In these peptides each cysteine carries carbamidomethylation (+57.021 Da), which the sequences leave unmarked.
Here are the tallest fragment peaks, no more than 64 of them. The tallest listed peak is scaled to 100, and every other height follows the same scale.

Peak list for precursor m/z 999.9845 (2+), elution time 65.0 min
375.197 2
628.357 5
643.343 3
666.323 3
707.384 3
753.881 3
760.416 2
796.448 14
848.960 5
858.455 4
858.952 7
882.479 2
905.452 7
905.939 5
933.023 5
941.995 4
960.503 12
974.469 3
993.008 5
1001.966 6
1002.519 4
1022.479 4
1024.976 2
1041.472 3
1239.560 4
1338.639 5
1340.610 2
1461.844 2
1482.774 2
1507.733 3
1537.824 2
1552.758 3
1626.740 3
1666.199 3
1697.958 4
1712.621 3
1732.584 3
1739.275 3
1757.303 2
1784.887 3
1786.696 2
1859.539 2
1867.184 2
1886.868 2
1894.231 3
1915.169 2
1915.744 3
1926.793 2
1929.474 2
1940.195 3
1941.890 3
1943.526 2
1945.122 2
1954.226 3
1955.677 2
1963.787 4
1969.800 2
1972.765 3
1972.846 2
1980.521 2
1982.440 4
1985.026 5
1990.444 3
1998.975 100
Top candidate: DAIFTIVDSTNDPSNYVK
Probability: 60%
Next best: none close
Peaks accounted for:
- precursor, 1998.975
- y12, 1338.639
- y11, 1239.560
- b6-H2O, 643.343
- y6, 707.384
- y14, 1552.758
- b7, 760.416

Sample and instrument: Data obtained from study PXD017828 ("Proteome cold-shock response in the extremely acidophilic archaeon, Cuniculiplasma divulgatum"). Sample from Cuniculiplasma divulgatum. Sample details: strain: S5 (JCM 30642T); material: cells; medium: modified DSMZ medium 88. Protease used: trypsin.